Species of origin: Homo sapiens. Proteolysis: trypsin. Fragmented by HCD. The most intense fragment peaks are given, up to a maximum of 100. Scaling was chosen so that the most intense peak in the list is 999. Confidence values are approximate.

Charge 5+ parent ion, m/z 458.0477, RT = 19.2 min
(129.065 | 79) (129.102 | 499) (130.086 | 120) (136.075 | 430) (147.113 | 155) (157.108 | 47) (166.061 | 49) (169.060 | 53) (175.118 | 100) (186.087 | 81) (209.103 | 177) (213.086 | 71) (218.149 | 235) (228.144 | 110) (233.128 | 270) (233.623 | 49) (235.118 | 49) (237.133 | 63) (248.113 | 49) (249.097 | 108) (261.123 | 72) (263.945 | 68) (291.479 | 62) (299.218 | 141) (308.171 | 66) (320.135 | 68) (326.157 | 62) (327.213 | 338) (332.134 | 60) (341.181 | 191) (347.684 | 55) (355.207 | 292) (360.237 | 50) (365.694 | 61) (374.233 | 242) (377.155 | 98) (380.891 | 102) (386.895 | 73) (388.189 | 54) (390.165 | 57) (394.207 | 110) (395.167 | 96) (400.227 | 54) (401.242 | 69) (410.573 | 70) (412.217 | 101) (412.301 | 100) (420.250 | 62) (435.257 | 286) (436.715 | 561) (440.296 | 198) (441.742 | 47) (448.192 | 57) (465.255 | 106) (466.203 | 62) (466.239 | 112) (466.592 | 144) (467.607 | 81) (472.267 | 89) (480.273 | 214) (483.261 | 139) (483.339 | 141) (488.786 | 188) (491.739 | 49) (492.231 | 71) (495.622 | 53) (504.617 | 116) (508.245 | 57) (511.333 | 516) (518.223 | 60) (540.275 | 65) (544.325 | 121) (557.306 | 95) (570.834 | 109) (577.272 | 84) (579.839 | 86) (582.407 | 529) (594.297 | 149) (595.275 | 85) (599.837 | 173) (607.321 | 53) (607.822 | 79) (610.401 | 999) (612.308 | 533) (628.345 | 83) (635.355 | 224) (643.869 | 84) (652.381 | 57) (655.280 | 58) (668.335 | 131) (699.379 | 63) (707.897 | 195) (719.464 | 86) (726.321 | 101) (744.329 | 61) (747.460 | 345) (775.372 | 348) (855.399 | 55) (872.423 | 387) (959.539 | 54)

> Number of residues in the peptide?
21 residues in total.

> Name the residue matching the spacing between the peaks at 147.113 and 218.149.
That is a gap of 71.036, so it matches alanine (A) (residue mass 71.037).

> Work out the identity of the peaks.
147.113: y1 +K; 218.149: y2 +A; 355.207: y3 +H; 483.261: y4 +Q; 612.308: y5 +E; 775.372: y6 +Y; 388.189: y6 2+; 872.423: y7 +P; 436.715: y7 2+; 291.479: y7 3+; 228.144: b2 +RA; 327.213: b3 +V; 440.296: b4 +L; 511.333: b5 +A; 610.401: b6 +V; 747.460: b7 +H; 374.233: b7 2+; 959.539: b9 +PD; 480.273: b9 2+; 544.325: b10 2+ +K; 579.839: b11 2+ +A; 386.895: b11 3+; 410.573: b12 3+ +A; 643.869: b13 2+ +G; 707.897: b14 2+ +Q; 472.267: b14 3+; 504.617: b15 3+ +P; 129.102: y1-H2O; 130.086: y1-NH3; 465.255: y4-H2O; 466.239: y4-NH3; 233.623: y4-NH3 2+; 594.297: y5-H2O; 855.399: y7-NH3; 491.739: y8-H2O 2+; 492.231: y8-NH3 2+; 570.834: b11-H2O 2+; 635.355: b13-NH3 2+; 699.379: b14-NH3 2+; 299.218: a3; 412.301: a4; 483.339: a5; 582.407: a6; 719.464: a7; 129.065: internal AG; 186.087: internal GQ; 209.103: internal HA; 213.086: internal PD; 233.128: internal PY-CO; 235.118: internal HP; 237.133: internal VH; 261.123: internal PY; 308.171: internal AVH; 341.181: internal PDK; 377.155: internal EQH-H2O; 390.165: internal PYE; 395.167: internal EQH; 412.217: internal PDKA; 466.203: internal EQHA; 518.223: internal QPYE; 540.275: internal PDKAAG; 655.280: internal PYEQH; 726.321: internal PYEQHA; 136.075: imm. Y

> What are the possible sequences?
1. RAVLAVHPDKAAGQPYEQHAK (prob. 0.99)

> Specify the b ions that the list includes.
b2, b3, b4, b5, b6, b7, b9, b10, b11, b12, b13, b14 and b15.

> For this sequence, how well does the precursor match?
The mass error is -0.3 ppm, as the calculated m/z is 458.0479.